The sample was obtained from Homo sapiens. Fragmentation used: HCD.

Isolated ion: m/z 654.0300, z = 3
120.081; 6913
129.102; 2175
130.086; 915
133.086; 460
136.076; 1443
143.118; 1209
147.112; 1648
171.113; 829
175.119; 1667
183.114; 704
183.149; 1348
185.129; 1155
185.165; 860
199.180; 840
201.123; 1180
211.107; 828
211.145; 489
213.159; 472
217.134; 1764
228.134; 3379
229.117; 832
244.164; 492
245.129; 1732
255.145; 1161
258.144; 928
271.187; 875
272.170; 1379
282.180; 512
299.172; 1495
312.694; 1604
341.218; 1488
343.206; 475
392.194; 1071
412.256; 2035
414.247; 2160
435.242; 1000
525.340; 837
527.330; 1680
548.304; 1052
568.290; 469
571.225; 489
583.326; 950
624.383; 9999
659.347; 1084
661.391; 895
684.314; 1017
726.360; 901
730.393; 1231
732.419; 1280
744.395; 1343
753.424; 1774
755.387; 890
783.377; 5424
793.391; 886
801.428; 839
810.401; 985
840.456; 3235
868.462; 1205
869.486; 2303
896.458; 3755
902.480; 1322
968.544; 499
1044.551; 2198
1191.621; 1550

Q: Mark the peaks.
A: y1 +R 175.119; y2 +P 272.170; y3 +A 343.206; y4 +A 414.247; y5 +L 527.330; y6 +P 624.383; y6²⁺ 312.694; y7 +E 753.424; y8 +S 840.456; y10 +GF 1044.551; y11 +F 1191.621; b2 +LN 228.134; b3 +L 341.218; b4 +A 412.256; b5 +L 525.340; y2-NH3 255.145; y15-H2O²⁺ 801.428; b2-NH3 211.107; int LP-CO 183.149; int LA 185.129; int LP 211.145; int PF-CO 217.134; int PF 245.129; int ALP 282.180; int NLA 299.172; int PFF 392.194; imm F 120.081

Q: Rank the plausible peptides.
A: LNLALPFFGFSEPLAAPR (90%)

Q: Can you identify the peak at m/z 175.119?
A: m/z 175.119 is identified as y1, representing the last residue (R), charge 1+.

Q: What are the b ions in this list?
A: b2, b3, b4 and b5.